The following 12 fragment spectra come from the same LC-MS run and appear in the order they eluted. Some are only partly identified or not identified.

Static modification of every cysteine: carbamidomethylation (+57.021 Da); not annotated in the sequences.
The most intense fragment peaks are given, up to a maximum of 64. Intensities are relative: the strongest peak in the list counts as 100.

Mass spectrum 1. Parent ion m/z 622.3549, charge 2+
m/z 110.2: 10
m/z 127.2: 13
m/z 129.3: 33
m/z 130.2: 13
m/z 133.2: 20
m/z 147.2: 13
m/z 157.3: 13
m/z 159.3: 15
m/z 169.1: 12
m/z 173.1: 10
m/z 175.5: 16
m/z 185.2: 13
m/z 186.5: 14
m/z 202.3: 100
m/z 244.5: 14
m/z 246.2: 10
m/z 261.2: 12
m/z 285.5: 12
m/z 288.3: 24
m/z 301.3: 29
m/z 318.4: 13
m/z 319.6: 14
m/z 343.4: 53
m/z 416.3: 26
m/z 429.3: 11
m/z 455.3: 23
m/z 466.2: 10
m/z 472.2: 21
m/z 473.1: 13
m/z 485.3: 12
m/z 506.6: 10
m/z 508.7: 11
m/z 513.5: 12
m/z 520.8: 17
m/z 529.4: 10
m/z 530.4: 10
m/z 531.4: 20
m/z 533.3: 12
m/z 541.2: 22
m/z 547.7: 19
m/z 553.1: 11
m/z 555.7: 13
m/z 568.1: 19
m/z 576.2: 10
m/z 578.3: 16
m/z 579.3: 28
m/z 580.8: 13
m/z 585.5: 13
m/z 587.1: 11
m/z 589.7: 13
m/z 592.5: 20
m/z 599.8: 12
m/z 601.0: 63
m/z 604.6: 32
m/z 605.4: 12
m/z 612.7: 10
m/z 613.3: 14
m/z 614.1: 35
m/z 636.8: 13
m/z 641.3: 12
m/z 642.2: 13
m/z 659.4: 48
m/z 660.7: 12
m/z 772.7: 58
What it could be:
1. SNVK(carb)IQSTPVK - probable, 90%
Theoretical neutral mass: 1242.6932 Da
Precursor error: +1.6 ppm
Annotation: 129.3 -> y(1)-H2O | 147.2 -> y(1) | 185.2 -> b(2)-NH3 | 202.3 -> b(2) | 246.2 -> y(2) | 301.3 -> b(3) | 343.4 -> y(3) | 455.3 -> b(4)-NH3 | 531.4 -> y(5) | 585.5 -> b(5) | 659.4 -> y(6) | 772.7 -> y(7)

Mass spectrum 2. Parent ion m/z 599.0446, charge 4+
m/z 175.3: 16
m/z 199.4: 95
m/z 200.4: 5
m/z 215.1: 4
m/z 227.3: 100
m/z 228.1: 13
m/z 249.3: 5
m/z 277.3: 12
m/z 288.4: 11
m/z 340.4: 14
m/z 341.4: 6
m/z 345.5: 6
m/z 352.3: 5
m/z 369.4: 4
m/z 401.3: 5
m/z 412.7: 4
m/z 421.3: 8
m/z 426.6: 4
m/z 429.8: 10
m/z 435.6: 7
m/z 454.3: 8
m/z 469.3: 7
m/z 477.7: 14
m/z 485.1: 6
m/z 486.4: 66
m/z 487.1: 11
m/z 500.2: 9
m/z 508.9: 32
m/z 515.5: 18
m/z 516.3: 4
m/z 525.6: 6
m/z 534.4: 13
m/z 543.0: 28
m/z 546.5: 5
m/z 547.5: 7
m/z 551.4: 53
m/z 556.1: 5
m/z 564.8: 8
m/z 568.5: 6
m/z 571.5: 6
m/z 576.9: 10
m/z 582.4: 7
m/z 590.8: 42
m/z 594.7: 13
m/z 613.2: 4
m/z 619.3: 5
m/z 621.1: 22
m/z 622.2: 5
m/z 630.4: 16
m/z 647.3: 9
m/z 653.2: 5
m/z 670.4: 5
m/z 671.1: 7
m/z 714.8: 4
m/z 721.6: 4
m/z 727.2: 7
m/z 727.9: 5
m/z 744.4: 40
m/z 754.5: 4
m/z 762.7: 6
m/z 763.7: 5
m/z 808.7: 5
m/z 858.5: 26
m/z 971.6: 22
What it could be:
1. TLHWDTDPSVLQLHSDSDLGR picked at isotope +1 - probable, 85%
Theoretical neutral mass: 2391.1455 Da
Annotation: 175.3 -> y(1) | 352.3 -> b(3) | 500.2 -> y(9)++ | 508.9 -> y(14)+++ | 576.9 -> b(10)++ | 594.7 -> prec-H2O++++ | 621.1 -> y(11)++ | 653.2 -> b(5) | 670.4 -> y(12)++

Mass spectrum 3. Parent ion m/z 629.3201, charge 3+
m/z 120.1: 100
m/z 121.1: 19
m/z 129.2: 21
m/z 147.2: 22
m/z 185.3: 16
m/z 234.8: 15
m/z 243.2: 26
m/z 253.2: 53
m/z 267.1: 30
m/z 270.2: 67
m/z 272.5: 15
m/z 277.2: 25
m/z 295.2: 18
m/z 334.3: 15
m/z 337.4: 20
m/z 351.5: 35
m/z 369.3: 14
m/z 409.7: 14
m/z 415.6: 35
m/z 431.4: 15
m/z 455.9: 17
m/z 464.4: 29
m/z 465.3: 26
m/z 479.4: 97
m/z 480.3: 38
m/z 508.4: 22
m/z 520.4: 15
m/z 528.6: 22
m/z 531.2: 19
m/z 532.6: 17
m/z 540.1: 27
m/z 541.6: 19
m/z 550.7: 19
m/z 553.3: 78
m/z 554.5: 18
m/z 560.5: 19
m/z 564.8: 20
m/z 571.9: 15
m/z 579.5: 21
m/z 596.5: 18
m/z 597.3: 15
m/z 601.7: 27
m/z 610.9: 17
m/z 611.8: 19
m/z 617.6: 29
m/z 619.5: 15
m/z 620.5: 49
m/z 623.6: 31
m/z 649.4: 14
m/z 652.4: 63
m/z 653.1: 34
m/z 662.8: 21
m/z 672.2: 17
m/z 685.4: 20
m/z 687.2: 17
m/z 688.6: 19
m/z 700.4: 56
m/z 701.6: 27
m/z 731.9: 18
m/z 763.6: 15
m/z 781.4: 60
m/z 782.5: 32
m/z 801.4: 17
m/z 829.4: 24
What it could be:
1. IRPGEFEQFESTIGFK picked at isotope +1 - favoured, 80%
2. IRPGEFEQ(deam)FESTIGFK - outside chance, 10%
Annotation under the best match: 120.1 -> imm(F) | 147.2 -> y(1) | 270.2 -> b(2) | 277.2 -> y(2)-NH3 or b(5)++ | 479.4 -> b(8)++ | 553.3 -> b(5) | 554.5 -> b(5) isotope | 617.6 -> b(10)++ | 652.4 -> y(6) | 700.4 -> b(6) | 781.4 -> y(7) | 782.5 -> y(7) isotope | 801.4 -> a(7) | 829.4 -> b(7)

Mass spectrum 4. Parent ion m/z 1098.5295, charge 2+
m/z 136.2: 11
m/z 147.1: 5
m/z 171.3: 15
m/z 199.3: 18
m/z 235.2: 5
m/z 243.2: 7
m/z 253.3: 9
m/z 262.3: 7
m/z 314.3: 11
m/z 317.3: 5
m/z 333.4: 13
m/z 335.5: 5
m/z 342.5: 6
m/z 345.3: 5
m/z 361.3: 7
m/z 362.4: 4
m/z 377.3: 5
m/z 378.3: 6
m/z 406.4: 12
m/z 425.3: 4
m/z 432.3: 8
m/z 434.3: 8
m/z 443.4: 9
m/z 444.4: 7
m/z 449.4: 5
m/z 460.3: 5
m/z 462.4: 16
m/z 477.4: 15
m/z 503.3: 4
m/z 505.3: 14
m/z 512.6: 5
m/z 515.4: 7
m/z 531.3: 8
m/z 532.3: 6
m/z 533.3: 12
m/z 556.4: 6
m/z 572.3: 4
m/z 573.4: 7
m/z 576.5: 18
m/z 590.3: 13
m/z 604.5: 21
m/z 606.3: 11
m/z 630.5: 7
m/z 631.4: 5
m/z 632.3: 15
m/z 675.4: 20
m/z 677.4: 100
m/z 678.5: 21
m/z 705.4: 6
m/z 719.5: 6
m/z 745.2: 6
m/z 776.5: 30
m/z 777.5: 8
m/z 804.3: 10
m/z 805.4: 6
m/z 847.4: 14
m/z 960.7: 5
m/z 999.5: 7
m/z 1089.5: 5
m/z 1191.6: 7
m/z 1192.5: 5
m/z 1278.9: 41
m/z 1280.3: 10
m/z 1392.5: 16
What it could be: none found

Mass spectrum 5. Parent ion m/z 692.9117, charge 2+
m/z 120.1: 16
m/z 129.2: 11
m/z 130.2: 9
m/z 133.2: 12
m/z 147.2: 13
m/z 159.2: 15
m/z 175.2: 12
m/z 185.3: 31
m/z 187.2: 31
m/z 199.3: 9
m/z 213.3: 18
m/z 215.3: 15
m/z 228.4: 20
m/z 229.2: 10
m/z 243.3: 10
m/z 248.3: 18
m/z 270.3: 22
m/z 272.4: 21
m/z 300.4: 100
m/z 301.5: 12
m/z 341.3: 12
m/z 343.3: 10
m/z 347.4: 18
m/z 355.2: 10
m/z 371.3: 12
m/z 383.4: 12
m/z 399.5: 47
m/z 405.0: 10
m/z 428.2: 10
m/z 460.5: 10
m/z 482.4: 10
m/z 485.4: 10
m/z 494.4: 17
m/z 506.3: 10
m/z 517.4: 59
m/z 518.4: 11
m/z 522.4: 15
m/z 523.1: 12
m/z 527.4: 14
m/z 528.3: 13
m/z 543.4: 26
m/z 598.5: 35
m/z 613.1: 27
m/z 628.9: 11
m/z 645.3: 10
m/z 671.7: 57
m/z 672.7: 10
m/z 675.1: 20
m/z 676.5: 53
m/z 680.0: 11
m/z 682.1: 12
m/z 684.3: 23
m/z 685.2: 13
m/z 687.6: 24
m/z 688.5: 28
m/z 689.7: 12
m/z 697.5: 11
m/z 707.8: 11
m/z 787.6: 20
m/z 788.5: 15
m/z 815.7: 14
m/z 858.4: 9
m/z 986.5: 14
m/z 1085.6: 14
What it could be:
1. DAIVQAVK(carb)GLVTK - probable, 90%
Theoretical neutral mass: 1383.8086 Da
Precursor error: +0.2 ppm
Annotation: 129.2 -> y(1)-H2O | 147.2 -> y(1) | 159.2 -> a(2) | 187.2 -> b(2) | 248.3 -> y(2) | 272.4 -> a(3) | 300.4 -> b(3) | 347.4 -> y(3) | 371.3 -> a(4) | 399.5 -> b(4) | 460.5 -> y(4) | 517.4 -> y(5) | 518.4 -> y(5) isotope | 527.4 -> b(5) | 598.5 -> b(6) | 684.3 -> prec-H2O++ | 688.5 -> y(6) | 689.7 -> y(6) isotope | 697.5 -> b(7) | 787.6 -> y(7)

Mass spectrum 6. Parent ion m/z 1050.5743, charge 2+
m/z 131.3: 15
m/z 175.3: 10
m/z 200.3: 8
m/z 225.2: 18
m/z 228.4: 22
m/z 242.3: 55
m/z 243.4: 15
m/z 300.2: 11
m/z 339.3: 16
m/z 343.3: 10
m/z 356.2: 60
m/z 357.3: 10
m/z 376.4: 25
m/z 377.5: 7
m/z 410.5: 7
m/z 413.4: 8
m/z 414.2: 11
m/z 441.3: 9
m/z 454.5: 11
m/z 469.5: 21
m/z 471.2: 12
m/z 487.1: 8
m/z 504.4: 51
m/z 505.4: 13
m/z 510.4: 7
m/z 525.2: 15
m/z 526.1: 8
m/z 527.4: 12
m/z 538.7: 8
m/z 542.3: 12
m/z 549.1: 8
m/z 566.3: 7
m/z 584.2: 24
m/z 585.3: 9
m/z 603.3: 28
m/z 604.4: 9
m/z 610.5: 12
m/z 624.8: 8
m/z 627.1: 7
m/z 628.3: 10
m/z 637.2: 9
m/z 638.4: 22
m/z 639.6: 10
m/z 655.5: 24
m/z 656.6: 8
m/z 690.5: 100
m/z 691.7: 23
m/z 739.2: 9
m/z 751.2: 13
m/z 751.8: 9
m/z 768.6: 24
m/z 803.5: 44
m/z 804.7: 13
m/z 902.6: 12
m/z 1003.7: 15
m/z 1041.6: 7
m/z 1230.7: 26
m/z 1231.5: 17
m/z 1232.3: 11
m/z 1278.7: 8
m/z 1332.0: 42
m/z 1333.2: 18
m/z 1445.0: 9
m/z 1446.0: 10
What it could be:
1. LQNLDALTNLTVLSVQSNR picked at isotope +1 - probable, 90%
Theoretical neutral mass: 2098.1382 Da
Annotation: 175.3 -> y(1) | 225.2 -> b(2)-NH3 | 242.3 -> b(2) | 339.3 -> b(3)-NH3 | 356.2 -> b(3) | 357.3 -> b(3) isotope | 376.4 -> y(3) | 377.5 -> y(3) isotope | 441.3 -> a(4) | 469.5 -> b(4) | 504.4 -> y(4) | 505.4 -> y(4) isotope | 566.3 -> b(5)-H2O | 584.2 -> b(5) | 585.3 -> b(5) isotope | 603.3 -> y(5) | 604.4 -> y(5) isotope | 638.4 -> b(6)-NH3 | 655.5 -> b(6) | 656.6 -> b(6) isotope | 690.5 -> y(6) | 691.7 -> y(6) isotope | 768.6 -> b(7) | 803.5 -> y(7) | 804.7 -> y(7) isotope | 902.6 -> y(8) | 1003.7 -> y(9) | 1230.7 -> y(11) | 1231.5 -> y(11) isotope | 1278.7 -> b(12)-H2O | 1332.0 -> y(12) | 1333.2 -> y(12) isotope | 1445.0 -> y(13) | 1446.0 -> y(13) isotope

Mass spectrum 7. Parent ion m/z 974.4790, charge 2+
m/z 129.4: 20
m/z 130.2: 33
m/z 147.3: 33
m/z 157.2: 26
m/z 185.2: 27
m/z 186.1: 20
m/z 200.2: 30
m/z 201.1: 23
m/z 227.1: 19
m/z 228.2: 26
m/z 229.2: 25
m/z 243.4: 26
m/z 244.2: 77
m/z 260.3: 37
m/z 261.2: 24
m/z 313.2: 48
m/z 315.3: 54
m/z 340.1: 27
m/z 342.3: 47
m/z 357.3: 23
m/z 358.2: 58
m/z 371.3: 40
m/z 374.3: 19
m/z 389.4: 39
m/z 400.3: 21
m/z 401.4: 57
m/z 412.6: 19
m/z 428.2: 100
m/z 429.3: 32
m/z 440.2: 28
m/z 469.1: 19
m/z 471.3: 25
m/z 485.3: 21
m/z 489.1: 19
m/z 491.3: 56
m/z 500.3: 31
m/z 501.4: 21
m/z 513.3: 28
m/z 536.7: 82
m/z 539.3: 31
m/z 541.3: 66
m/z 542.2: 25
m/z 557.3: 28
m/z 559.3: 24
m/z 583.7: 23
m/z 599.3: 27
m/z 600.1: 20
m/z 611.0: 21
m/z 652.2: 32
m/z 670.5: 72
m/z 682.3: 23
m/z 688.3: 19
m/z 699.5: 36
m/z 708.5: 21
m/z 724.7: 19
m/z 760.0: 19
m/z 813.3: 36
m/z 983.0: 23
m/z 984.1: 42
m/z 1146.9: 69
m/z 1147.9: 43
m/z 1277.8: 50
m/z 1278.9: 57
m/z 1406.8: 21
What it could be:
1. IAQDLEMYGINYFEIK picked at isotope +1 - favoured, 80%
2. IAQDLEMYGIN(deam)YFEIK - outside chance, 5%
Deamidation and a 13C precursor both add about 1 Da.
Annotation under the best match: 147.3 -> y(1) | 157.2 -> a(2) | 185.2 -> b(2) | 243.4 -> y(2)-NH3 | 260.3 -> y(2) | 313.2 -> b(3) | 389.4 -> y(3) | 400.3 -> a(4) | 428.2 -> b(4) | 429.3 -> b(4) isotope | 513.3 -> a(5) | 536.7 -> y(4) | 541.3 -> b(5) | 542.2 -> b(5) isotope | 670.5 -> b(6) | 699.5 -> y(5) | 813.3 -> y(6) | 1146.9 -> y(9) | 1147.9 -> y(9) isotope | 1277.8 -> y(10) | 1406.8 -> y(11)

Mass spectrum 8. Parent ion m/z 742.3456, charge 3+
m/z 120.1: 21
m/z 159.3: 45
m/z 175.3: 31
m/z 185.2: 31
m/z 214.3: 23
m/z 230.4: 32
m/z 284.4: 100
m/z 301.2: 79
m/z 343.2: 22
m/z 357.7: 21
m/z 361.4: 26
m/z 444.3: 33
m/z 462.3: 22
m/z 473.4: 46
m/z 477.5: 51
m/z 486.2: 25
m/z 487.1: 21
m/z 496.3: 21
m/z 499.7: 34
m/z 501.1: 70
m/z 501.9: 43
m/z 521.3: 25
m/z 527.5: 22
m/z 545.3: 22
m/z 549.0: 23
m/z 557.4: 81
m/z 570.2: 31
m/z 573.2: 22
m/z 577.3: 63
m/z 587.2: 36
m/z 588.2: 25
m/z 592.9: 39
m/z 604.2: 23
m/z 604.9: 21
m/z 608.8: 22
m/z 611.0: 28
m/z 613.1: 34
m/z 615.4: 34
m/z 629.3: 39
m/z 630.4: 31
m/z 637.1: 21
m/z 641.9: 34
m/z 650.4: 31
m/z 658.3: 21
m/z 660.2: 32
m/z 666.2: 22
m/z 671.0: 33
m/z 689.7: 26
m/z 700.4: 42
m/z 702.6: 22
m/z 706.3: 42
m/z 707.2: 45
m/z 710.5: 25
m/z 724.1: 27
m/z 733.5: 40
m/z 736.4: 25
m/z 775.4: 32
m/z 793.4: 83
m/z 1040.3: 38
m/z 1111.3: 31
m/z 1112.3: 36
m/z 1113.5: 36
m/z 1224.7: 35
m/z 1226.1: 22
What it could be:
1. WNPFIDN(deam)IIASCSEDTSVR - uncertain, 55%
2. WNPFIDNIIASCSEDTSVR picked at isotope +1 - outside chance, 30%
Annotation under the best match: 120.1 -> imm(F) | 159.3 -> imm(W) | 175.3 -> y(1) | 301.2 -> b(2) | 343.2 -> y(3)-H2O | 361.4 -> y(3) | 462.3 -> y(4) | 545.3 -> b(4) | 549.0 -> b(9)-H2O++ | 577.3 -> y(5) | 613.1 -> y(11)++ | 637.1 -> b(11)++ | 658.3 -> b(5) | 706.3 -> y(6) | 736.4 -> prec-H2O+++ | 793.4 -> y(7) | 1040.3 -> y(9) | 1111.3 -> y(10) | 1224.7 -> y(11)

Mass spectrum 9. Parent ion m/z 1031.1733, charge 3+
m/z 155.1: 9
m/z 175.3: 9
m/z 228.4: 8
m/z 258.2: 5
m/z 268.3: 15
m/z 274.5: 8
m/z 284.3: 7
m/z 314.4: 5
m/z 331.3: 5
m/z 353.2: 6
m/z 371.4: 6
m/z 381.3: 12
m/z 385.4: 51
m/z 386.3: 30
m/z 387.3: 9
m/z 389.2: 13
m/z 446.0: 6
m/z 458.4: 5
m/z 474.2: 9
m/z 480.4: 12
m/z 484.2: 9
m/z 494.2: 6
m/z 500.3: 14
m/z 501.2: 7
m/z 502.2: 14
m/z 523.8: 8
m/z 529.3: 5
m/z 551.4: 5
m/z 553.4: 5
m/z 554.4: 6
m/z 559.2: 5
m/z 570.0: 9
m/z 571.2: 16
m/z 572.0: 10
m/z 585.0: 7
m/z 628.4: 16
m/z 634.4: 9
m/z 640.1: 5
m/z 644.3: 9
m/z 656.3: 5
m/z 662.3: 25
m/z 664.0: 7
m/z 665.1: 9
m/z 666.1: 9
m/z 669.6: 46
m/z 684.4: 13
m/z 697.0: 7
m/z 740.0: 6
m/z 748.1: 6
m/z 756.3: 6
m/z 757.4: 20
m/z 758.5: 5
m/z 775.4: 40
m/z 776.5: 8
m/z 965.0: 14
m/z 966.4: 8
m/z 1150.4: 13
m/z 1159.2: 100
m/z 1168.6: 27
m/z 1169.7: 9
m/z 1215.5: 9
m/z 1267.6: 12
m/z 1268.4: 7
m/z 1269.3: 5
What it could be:
1. DSEGLCIPCQPGEPGLLVGQINQQDPLR picked at isotope +1 - favoured, 75%
2. DSEGLCIPCQ(deam)PGEPGLLVGQINQQDPLR - outside chance, 5%
Deamidation and a 13C precursor both add about 1 Da.
Annotation under the best match: 175.3 -> y(1) | 385.4 -> y(3) | 389.2 -> b(4) | 474.2 -> a(5) | 484.2 -> b(5)-H2O | 500.3 -> y(4) | 502.2 -> b(5) | 585.0 -> y(10)++ | 628.4 -> y(5) | 634.4 -> y(11)++ | 644.3 -> b(6)-H2O | 662.3 -> b(6) | 756.3 -> y(6) | 757.4 -> b(7)-H2O | 758.5 -> b(7)-H2O isotope | 775.4 -> b(7) | 776.5 -> b(7) isotope | 966.4 -> y(18)++ | 1168.6 -> y(10) | 1169.7 -> y(10) isotope | 1215.5 -> y(22)++ | 1267.6 -> y(11) | 1268.4 -> y(11) isotope

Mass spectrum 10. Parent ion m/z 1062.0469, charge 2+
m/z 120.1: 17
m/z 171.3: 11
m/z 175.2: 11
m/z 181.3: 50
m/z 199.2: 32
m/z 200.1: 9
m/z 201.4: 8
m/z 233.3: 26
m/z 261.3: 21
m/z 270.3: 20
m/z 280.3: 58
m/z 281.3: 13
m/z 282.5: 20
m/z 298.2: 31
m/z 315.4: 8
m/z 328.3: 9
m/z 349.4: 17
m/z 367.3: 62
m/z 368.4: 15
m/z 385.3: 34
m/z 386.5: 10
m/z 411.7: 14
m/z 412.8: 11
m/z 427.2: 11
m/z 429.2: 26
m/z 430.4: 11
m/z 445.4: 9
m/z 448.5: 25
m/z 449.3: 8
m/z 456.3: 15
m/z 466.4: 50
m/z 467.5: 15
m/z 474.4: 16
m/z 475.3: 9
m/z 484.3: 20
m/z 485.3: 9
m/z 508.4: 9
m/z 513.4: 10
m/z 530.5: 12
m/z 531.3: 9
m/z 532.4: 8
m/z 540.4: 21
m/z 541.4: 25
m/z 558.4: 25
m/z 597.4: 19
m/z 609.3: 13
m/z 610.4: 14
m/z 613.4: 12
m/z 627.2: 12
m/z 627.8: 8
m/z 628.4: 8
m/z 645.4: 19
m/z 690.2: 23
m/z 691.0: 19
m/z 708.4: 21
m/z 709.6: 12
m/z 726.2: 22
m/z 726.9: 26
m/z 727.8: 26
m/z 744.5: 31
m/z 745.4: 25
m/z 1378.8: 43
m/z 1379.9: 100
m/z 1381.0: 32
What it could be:
1. LFPTVSVPSNLN(deam)YSEWLR - uncertain, 50%
2. LFPTVSVPSN(deam)LNYSEWLR - outside chance, 10%
3. LFPTVSVPSNLNYSEWLR picked at isotope +1 - outside chance, 5%
Annotation under the best match: 120.1 -> imm(F) | 175.2 -> y(1) | 233.3 -> a(2) | 261.3 -> b(2) | 270.3 -> y(2)-H2O | 456.3 -> y(3)-H2O | 474.4 -> y(3) | 530.5 -> a(5) | 540.4 -> b(5)-H2O | 558.4 -> b(5) | 645.4 -> b(6) | 690.2 -> y(5) or y(11)++ | 744.5 -> b(7) | 1379.9 -> y(11) | 1381.0 -> y(11) isotope

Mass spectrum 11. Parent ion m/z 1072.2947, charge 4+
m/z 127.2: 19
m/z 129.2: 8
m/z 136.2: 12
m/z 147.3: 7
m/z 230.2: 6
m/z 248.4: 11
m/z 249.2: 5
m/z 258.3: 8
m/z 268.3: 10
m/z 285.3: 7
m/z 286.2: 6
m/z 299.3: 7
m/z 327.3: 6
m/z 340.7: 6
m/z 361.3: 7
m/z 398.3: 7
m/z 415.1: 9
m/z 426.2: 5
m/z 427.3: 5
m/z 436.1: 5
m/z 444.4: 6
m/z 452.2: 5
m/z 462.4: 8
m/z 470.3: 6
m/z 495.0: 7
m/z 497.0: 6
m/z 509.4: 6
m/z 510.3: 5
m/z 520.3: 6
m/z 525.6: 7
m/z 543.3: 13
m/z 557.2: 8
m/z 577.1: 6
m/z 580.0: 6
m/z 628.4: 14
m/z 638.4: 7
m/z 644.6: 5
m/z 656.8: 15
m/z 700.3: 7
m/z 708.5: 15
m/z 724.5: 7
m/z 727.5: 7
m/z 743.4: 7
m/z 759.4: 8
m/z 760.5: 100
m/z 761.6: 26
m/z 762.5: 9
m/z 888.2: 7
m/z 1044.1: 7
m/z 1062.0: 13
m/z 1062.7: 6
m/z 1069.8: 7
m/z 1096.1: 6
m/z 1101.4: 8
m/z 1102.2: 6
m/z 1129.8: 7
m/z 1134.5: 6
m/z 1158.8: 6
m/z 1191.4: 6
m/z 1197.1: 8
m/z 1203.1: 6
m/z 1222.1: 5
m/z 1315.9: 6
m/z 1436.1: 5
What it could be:
1. VSVEQIANVVLYSSDYYVKPVASEETQEK(carb)VQPNSTLTK - uncertain, 40%
Annotation: 129.2 -> y(1)-H2O | 136.2 -> imm(Y) | 147.3 -> y(1) | 230.2 -> y(2)-H2O | 248.4 -> y(2) | 258.3 -> a(3) | 268.3 -> b(3)-H2O | 361.3 -> y(3) | 415.1 -> b(4) | 444.4 -> y(4)-H2O | 462.4 -> y(4) | 543.3 -> b(5) | 580.0 -> y(10)++ | 628.4 -> a(6) | 638.4 -> b(6)-H2O | 644.6 -> y(11)++ | 708.5 -> y(12)++ | 727.5 -> b(7) | 743.4 -> y(7)-NH3 | 760.5 -> y(7) | 761.6 -> y(7) isotope | 888.2 -> y(15)++ | 1158.8 -> y(10) | 1315.9 -> b(12)

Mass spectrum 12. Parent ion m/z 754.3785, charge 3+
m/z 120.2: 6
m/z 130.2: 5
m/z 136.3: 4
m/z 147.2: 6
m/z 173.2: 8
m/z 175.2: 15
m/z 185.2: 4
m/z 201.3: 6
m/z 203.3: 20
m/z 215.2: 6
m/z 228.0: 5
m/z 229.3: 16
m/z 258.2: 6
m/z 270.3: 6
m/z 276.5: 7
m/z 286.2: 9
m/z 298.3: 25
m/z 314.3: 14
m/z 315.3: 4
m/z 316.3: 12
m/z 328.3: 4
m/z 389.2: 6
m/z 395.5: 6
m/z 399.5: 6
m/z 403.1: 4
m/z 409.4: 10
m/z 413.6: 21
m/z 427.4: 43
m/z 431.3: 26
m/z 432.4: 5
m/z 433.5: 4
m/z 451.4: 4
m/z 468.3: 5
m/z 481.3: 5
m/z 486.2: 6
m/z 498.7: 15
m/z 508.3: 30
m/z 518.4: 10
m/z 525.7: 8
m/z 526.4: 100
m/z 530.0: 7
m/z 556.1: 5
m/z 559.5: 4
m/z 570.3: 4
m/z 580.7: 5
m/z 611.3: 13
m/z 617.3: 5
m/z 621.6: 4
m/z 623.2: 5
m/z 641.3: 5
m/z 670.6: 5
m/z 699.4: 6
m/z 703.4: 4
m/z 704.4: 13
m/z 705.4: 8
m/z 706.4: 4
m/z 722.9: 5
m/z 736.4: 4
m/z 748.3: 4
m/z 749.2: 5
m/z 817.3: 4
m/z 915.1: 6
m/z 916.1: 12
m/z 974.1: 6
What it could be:
1. DSLDPSFTHAMQLLSVEIEK picked at isotope +1 - probable, 90%
Theoretical neutral mass: 2259.1093 Da
Annotation: 120.2 -> imm(F) | 147.2 -> y(1) | 175.2 -> a(2) | 185.2 -> b(2)-H2O | 203.3 -> b(2) | 258.2 -> y(2)-H2O | 298.3 -> b(3)-H2O | 316.3 -> b(3) | 409.4 -> y(7)++ | 431.3 -> b(4) | 432.4 -> b(4) isotope | 518.4 -> y(4) | 704.4 -> y(6)

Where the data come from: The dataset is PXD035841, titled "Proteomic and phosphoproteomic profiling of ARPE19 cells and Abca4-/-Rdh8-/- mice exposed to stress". The study covers Homo sapiens and Mus musculus. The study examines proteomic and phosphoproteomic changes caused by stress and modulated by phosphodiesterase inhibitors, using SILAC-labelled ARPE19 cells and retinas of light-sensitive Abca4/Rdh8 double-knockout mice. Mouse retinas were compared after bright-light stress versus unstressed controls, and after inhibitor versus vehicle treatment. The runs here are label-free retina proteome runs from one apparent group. Retinas lysed in urea buffer, FASP trypsin digestion, C18 desalting; TiO2 phosphopeptide enrichment for phospho runs. Nano-LC on 50 cm PepMap C18, Orbitrap Fusion Lumos, data-dependent stepped HCD, label-free quantification. Recorded for this sample: genotype: Abca4-/-Rdh8-/- double knockout; material: retina. The proteins underwent trypsin digestion. Instrument used: Orbitrap Fusion Lumos. Fragmentation used: HCD. Fragment m/z values are accurate only to about 0.5.